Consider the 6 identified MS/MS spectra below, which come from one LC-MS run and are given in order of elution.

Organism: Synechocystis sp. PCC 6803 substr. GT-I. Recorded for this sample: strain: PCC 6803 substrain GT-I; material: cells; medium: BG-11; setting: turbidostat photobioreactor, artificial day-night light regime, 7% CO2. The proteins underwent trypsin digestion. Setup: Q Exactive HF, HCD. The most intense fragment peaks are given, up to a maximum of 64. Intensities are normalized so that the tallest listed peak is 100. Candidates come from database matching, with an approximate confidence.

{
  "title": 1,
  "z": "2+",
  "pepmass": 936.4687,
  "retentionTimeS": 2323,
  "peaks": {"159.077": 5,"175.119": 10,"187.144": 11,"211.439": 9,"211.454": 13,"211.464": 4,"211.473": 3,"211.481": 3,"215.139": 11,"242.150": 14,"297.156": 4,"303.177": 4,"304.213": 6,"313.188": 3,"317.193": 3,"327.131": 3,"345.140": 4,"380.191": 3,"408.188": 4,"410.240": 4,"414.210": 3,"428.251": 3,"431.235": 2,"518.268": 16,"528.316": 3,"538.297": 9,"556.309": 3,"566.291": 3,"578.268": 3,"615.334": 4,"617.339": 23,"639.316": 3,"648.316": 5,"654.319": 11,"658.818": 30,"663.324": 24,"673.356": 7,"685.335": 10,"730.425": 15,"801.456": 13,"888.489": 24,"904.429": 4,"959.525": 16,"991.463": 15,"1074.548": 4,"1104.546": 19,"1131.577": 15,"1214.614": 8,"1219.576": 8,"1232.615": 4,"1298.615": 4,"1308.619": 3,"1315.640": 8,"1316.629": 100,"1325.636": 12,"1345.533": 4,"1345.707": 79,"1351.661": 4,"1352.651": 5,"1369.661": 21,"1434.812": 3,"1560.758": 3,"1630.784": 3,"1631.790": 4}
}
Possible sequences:
1) LQAGSVPN(deam)LSGPTGTNMAR (confidence 0.90)
Peak annotations: 175.119 = y1+ | 904.429 = y9+ | 991.463 = y10+ | 1104.546 = y11+ | 1219.576 = y12+ | 1316.629 = y13+ | 658.818 = y13++ | 1630.784 = y17+ | 242.150 = b2+ | 313.188 = b3+ | 556.309 = b6+ | 1298.615 = y13-H2O+ | 538.297 = b6-H2O+ | 528.316 = a6+ | 1631.790 = y17+ iso1

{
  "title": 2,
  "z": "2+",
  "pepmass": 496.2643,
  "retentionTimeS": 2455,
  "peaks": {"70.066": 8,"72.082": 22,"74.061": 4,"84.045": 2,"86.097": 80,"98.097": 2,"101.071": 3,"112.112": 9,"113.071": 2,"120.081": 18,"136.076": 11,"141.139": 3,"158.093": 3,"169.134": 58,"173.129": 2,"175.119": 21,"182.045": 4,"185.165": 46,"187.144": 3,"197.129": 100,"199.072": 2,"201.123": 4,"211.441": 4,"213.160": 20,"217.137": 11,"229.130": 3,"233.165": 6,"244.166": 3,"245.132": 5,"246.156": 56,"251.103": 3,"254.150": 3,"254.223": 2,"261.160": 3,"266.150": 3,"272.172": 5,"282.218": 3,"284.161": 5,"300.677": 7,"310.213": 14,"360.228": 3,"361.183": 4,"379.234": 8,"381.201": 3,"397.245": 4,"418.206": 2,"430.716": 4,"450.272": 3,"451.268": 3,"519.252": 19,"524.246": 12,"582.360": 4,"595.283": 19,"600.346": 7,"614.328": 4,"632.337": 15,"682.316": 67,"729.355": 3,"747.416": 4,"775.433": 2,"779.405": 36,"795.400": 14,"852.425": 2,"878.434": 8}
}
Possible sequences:
1) (+26)-LGLSAYDAR (confidence 0.85)
Peak annotations: 175.119 = y1+ | 246.156 = y2+ | 361.183 = y3+ | 524.246 = y4+ | 595.283 = y5+ | 682.316 = y6+ | 795.400 = y7+ | 852.425 = y8+ | 197.129 = b2+ | 310.213 = b3+ | 397.245 = b4+ | 158.093 = y1-NH3+ | 229.130 = y2-NH3+ | 418.206 = y8-NH3++ | 379.234 = b4-H2O+ | 450.272 = b5-H2O+ | 112.112 = a1+ | 169.134 = a2+ | 282.218 = a3+ | 173.129 = internal LS-CO | 201.123 = internal LS | 86.097 = immonium L/I | 136.076 = immonium Y

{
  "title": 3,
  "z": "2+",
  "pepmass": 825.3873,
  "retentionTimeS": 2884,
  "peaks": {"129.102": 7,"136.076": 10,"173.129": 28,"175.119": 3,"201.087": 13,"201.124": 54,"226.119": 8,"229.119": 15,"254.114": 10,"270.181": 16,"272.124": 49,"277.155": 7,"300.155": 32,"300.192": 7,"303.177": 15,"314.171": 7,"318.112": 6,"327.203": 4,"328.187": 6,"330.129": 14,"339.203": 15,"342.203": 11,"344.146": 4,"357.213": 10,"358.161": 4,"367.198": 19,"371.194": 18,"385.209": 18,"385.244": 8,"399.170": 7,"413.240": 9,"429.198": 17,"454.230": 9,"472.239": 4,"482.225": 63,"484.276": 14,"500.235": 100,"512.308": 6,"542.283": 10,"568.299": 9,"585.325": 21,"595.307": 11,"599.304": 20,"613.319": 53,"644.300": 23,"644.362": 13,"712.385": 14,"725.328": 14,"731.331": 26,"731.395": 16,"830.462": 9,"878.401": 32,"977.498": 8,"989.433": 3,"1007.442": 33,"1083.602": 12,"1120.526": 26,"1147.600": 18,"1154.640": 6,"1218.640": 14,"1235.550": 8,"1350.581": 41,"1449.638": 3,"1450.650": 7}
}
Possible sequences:
1) SLVN(deam)DIEFSPEDAGR (confidence 0.99)
Peak annotations: 175.119 = y1+ | 303.177 = y3+ | 644.300 = y6+ | 731.331 = y7+ | 878.401 = y8+ | 1007.442 = y9+ | 1120.526 = y10+ | 1235.550 = y11+ | 1350.581 = y12+ | 1449.638 = y13+ | 725.328 = y13++ | 201.124 = b2+ | 300.192 = b3+ | 173.129 = a2+ | 328.187 = internal LVN(deam) | 330.129 = internal VN(deam)D | 344.146 = internal N(deam)DI | 358.161 = internal DIE

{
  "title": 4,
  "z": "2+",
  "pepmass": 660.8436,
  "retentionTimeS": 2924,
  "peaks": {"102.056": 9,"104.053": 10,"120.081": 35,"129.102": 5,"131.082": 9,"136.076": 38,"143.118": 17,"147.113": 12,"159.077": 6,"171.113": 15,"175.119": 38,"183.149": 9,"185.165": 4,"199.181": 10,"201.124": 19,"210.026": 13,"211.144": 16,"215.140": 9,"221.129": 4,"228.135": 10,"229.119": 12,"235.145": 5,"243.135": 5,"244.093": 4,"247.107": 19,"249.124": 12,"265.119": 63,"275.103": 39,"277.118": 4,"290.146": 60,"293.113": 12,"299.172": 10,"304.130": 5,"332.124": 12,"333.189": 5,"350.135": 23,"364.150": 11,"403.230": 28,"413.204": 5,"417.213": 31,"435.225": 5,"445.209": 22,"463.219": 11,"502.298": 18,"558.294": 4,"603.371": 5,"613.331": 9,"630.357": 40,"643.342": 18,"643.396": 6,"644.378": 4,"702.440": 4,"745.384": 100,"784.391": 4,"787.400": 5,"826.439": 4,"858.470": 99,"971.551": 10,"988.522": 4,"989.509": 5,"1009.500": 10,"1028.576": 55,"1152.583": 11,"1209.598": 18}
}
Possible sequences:
1) EYGLIDQVIN(deam)R (confidence 0.99)
Peak annotations: 175.119 = y1+ | 290.146 = y2+ | 403.230 = y3+ | 502.298 = y4+ | 630.357 = y5+ | 745.384 = y6+ | 858.470 = y7+ | 971.551 = y8+ | 1028.576 = y9+ | 293.113 = b2+ | 350.135 = b3+ | 463.219 = b4+ | 613.331 = y5-NH3+ | 275.103 = b2-H2O+ | 332.124 = b3-H2O+ | 445.209 = b4-H2O+ | 558.294 = b5-H2O+ | 102.056 = a1+ | 265.119 = a2+ | 435.225 = a4+ | 143.118 = internal GL-CO | 171.113 = internal GL | 201.124 = internal ID-CO | 228.135 = internal QV | 229.119 = internal ID | 244.093 = internal DQ | 136.076 = immonium Y

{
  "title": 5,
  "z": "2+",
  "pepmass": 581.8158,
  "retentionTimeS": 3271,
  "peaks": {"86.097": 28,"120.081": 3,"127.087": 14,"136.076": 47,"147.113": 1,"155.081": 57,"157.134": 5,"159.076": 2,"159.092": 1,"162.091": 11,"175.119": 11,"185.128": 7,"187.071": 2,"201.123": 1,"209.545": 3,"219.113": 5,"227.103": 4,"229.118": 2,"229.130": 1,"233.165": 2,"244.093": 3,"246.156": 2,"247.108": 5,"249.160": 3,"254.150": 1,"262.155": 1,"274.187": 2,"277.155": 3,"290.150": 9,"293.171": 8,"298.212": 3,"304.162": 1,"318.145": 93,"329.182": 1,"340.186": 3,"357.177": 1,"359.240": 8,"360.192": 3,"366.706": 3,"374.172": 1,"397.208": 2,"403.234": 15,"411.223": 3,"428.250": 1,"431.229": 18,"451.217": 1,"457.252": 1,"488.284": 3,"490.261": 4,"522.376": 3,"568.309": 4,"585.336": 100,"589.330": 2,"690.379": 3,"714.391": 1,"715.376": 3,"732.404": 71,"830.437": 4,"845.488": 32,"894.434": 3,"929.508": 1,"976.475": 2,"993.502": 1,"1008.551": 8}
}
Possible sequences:
1) (+26)-AGYLFPEIAR (confidence 0.90)
Peak annotations: 175.119 = y1+ | 246.156 = y2+ | 359.240 = y3+ | 488.284 = y4+ | 585.336 = y5+ | 293.171 = y5++ | 732.404 = y6+ | 366.706 = y6++ | 845.488 = y7+ | 1008.551 = y8+ | 155.081 = b2+ | 318.145 = b3+ | 431.229 = b4+ | 229.130 = y2-NH3+ | 568.309 = y5-NH3+ | 714.391 = y6-H2O+ | 715.376 = y6-NH3+ | 127.087 = a2+ | 290.150 = a3+ | 403.234 = a4+ | 157.134 = internal IA-CO | 185.128 = internal IA | 227.103 = internal PE | 249.160 = internal YL-CO | 277.155 = internal YL | 340.186 = internal PEI | 374.172 = internal FPE | 411.223 = internal PEIA | 86.097 = immonium L/I | 120.081 = immonium F | 136.076 = immonium Y

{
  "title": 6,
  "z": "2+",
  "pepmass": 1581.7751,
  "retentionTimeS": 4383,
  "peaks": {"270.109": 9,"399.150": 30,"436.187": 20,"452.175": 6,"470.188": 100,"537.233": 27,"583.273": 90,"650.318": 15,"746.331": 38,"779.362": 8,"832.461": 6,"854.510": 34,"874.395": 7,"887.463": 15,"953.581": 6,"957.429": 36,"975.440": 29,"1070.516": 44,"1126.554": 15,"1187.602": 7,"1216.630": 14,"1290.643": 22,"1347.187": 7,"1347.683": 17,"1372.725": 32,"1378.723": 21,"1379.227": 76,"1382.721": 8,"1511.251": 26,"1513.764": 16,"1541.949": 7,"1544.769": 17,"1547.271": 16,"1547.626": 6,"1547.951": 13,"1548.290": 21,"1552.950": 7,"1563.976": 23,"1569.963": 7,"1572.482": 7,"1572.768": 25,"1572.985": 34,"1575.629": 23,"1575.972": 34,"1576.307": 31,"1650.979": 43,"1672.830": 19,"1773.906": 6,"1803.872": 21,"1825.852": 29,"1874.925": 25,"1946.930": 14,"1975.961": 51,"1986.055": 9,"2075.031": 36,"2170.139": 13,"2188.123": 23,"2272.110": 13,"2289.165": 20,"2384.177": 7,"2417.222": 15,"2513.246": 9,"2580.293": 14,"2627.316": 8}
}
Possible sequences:
1) (+26)-DGAEALYQTIVTAMQGDRPQVLELTC(cam)EK (confidence 0.90)
Peak annotations: 436.187 = y3+ | 537.233 = y4+ | 650.318 = y5+ | 779.362 = y6+ | 1216.630 = y10+ | 1372.725 = y11+ | 1544.769 = y13+ | 1672.830 = y14+ | 1803.872 = y15+ | 1874.925 = y16+ | 1975.961 = y17+ | 2075.031 = y18+ | 2188.123 = y19+ | 2289.165 = y20+ | 2417.222 = y21+ | 2580.293 = y22+ | 1290.643 = y22++ | 1347.187 = y23++ | 1382.721 = y24++ | 1511.251 = y27++ | 270.109 = b3+ | 399.150 = b4+ | 470.188 = b5+ | 583.273 = b6+ | 746.331 = b7+ | 874.395 = b8+ | 975.440 = b9+ | 1187.602 = b11+ | 1946.930 = b18+ | 2384.177 = b22+ | 2513.246 = b23+ | 2272.110 = y20-NH3+ | 452.175 = b5-H2O+ | 957.429 = b9-H2O+ | 1070.516 = b10-H2O+ | 1572.768 = parent-H2O++ | 1347.683 = y23++ iso1